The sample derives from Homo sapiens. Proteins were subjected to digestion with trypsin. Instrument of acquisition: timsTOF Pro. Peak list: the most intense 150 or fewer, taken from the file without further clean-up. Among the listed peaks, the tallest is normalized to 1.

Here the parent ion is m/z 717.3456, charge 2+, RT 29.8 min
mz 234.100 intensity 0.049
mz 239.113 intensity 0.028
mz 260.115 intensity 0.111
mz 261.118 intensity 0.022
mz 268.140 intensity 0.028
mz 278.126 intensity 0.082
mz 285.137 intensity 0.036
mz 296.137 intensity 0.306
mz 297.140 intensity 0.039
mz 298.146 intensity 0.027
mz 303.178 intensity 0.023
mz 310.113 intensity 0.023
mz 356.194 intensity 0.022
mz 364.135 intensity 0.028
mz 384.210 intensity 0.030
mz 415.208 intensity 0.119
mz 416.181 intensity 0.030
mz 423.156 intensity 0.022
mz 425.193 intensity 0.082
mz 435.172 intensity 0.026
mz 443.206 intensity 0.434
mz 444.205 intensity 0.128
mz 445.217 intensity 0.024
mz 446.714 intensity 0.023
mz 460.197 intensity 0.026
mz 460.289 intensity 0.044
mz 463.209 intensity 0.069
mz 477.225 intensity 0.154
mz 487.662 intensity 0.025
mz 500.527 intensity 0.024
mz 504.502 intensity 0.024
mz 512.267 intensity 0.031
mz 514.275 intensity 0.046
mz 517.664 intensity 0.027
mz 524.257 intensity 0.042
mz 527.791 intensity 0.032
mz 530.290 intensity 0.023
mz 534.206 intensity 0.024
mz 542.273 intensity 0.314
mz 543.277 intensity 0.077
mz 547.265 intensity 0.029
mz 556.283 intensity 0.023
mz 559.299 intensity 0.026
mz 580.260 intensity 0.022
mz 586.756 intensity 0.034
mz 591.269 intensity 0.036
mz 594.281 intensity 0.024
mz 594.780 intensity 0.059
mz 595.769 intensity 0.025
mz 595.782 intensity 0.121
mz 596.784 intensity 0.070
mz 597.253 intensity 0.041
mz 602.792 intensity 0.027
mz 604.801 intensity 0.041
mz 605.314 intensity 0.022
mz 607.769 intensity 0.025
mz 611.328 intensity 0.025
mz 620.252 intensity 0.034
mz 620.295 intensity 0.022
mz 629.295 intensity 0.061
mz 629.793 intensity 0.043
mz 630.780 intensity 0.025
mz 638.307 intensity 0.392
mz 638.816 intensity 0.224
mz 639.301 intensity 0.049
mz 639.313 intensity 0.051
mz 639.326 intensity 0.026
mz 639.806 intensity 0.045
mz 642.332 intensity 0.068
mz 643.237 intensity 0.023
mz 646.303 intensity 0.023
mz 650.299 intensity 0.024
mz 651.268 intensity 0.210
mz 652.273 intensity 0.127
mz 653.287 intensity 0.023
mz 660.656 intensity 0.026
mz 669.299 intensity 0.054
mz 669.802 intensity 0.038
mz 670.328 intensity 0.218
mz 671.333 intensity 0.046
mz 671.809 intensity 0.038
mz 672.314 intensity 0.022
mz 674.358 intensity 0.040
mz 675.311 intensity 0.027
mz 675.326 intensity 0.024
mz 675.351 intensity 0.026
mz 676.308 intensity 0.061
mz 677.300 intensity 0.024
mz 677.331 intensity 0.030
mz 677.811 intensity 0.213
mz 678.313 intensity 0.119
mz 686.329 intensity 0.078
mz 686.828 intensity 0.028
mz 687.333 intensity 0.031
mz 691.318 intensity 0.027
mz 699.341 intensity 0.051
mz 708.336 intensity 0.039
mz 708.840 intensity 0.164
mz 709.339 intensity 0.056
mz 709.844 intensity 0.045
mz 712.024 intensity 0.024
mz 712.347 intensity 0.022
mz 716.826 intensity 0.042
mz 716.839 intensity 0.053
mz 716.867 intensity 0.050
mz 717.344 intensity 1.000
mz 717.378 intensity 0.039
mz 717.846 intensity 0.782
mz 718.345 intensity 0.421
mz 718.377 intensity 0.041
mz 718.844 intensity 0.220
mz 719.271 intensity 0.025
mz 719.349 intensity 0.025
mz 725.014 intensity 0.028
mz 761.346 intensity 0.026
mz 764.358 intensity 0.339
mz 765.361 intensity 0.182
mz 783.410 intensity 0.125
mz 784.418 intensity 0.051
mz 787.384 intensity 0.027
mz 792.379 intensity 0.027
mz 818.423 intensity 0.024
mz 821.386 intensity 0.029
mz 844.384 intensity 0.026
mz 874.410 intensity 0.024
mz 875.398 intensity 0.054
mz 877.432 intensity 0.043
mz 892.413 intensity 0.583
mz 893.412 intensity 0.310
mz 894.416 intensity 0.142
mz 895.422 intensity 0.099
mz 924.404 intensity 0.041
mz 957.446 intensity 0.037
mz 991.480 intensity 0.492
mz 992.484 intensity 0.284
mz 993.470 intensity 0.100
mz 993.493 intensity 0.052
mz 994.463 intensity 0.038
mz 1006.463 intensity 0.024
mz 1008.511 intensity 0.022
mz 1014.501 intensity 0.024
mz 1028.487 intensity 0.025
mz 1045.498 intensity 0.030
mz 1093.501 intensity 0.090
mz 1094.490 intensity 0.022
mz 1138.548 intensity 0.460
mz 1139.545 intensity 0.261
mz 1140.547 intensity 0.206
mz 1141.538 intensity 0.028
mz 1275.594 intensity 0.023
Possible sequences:
  GTHFVQLC[Propionamide]C[Propionamide]QR | confident
Modified residues: propionamide on C8 and propionamide on C9
Explained intensity: 70%
Cleavages seen: 8 of 10
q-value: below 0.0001
Source protein: Methylcrotonoyl-CoA carboxylase beta chain, mitochondrial (MCCC2, Q9HCC0)
Location: 384-394
Protein's organism: Homo sapiens
Residues whose order the peaks leave open: G1-T2, Q10-R11
Matched peaks:
- prec++, 717.344
- prec++ 13C, 717.846
- y6, 892.413
- y7, 991.480
- y8, 1138.548
- b4, 443.206
- prec++ 13C2, 718.345
- y9++, 638.307
- y5, 764.358
- b5, 542.273
- y6 13C, 893.412
- b3, 296.137
- y7 13C, 992.484
- y8 13C, 1139.545
- prec++ 13C3, 718.844
- b6, 670.328
- y4, 651.268
- y8 13C2, 1140.547
- y5 13C, 765.361
- prec-NH3++, 708.840
- y3, 477.225
- y6 13C2, 894.416
- b4 13C, 444.205
- y4 13C, 652.273
- b7, 783.410
- a4, 415.208
- y6 13C3, 895.422
- b3-H2O, 278.126
- b4-H2O, 425.193
- b5 13C, 543.277
- a6, 642.332
- prec-NH3++ 13C, 709.339
- y6-NH3, 875.398
- y7 13C2, 993.493
- b7 13C, 784.418
- a5, 514.275
- b6 13C, 671.333
- prec-NH3++ 13C2, 709.844
- b5-H2O, 524.257
- b3 13C, 297.140
- prec-H2O++, 708.336
- b8, 957.446
- internal HF, 285.137
- a3, 268.140
- internal TH, 239.113
- y3-NH3, 460.197
- y6++, 446.714
- y9, 1275.594
- y2, 303.178